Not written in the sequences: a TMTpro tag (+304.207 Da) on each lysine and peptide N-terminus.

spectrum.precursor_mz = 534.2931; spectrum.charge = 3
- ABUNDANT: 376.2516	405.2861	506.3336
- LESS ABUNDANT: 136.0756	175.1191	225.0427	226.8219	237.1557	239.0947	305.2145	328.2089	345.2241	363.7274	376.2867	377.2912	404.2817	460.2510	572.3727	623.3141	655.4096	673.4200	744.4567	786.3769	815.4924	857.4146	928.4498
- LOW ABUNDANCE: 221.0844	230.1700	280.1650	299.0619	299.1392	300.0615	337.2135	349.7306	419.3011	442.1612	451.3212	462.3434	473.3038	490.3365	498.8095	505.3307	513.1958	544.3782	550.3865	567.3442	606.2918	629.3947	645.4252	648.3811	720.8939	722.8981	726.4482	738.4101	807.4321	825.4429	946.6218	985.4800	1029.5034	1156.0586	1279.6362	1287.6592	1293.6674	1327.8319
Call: APVTAAYYDVAR
Probability: 99%
PTMs: only the fixed ones
Mass error: -0.4 ppm
Intensity explained: 52%
Backbone bonds with an ion: 10 of 11
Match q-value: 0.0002
Protein: Flp pilus assembly protein TadA (TadA, Q6MRH3)
Taxon: Bdellovibrio bacteriovorus
Measured neutral mass: 1599.857 Da
Assigned peaks:
- 136.0756: Imm-Y
- 175.1191: y1
- 305.2145: whole tag
- 345.2241: y3
- 376.2516: b1
- 442.1612: internal YYD
- 460.2510: y4
- 473.3038: b2
- 513.1958: internal AYYD
- 544.3782: a3
- 572.3727: b3
- 606.2918: y5-NH3
- 623.3141: y5
- 645.4252: a4
- 655.4096: b4-H2O
- 673.4200: b4
- 726.4482: b5-H2O
- 744.4567: b5
- 786.3769: y6
- 815.4924: b6
- 857.4146: y7
- 928.4498: y8
- 1029.5034: y9

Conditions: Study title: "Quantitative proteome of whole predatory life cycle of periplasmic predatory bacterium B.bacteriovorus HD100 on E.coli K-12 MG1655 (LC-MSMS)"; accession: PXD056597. The material is from Bdellovibrio bacteriovorus HD100. Experimental condition: strain: HD100 and K-12 MG1655; material: cell pellet; genotype: wild type; medium: Ca/HEPES buffer. Enzyme: trypsin. MS used: Orbitrap Fusion Lumos.